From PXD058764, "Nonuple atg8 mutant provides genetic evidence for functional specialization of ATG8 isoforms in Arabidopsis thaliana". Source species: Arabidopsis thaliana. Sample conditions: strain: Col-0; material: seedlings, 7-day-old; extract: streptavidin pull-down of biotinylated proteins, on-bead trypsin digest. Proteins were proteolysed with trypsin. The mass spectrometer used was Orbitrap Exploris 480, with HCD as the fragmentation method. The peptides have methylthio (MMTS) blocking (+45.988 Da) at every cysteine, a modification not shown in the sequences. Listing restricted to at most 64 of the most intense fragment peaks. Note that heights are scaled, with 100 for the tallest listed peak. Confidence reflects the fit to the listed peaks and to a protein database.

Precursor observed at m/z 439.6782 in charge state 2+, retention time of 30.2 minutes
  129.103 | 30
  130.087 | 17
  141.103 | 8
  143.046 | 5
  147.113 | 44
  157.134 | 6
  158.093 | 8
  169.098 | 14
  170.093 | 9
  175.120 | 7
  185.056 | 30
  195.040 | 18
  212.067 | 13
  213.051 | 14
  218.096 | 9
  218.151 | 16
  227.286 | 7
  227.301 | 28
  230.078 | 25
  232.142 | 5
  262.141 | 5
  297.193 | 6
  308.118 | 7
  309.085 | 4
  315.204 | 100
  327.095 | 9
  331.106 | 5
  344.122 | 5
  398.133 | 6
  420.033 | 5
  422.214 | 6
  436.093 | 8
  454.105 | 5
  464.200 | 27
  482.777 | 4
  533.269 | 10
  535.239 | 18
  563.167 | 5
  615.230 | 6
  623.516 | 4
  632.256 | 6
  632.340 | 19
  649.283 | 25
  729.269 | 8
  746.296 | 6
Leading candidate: DNNACPAK [0.99]
Mods: only the fixed ones; Formula: C33H55N11O13S2; Calculated monoisotopic mass: 877.3422 Da; Error: -0.4 ppm; Cleavages seen: 6 of 7; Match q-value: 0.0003; Measured neutral mass: 877.342 Da
Assignments: 129.10 = y1-18; 130.09 = y1-17; 141.10 = int PA-28; 147.11 = y1; 169.10 = int PA; 212.07 = b2-18; 213.05 = b2-17; 218.15 = y2; 230.08 = b2; 297.19 = y3-18; 315.20 = y3; 327.10 = b3-17; 344.12 = b3; 398.13 = b4-17; 464.20 = y4; 535.24 = y5; 632.26 = y6-17; 649.28 = y6; 746.30 = y7-17